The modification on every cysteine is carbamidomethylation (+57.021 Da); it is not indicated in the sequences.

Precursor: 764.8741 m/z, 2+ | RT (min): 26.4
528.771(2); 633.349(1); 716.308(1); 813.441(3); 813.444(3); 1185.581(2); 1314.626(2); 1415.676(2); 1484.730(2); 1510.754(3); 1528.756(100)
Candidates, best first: {"LTEEAGDYTAFRR": "90%"}
PTMs: none
Matched intensity: 92%
Bonds covered: 5 of 12
Peak identities: 528.771 (y9(2+)), 633.349 (y5-NH3), 813.441 (y6), 1185.581 (y10), 1314.626 (y11), 1415.676 (y12), 1528.756 (p)

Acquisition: Organism of origin: Arabidopsis thaliana. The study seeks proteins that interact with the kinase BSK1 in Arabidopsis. The sample: material: seedlings; time: 10 days; extract: anti-GFP immunoprecipitation. The peptides result from digestion with trypsin. Instrument: timsTOF Pro, CID.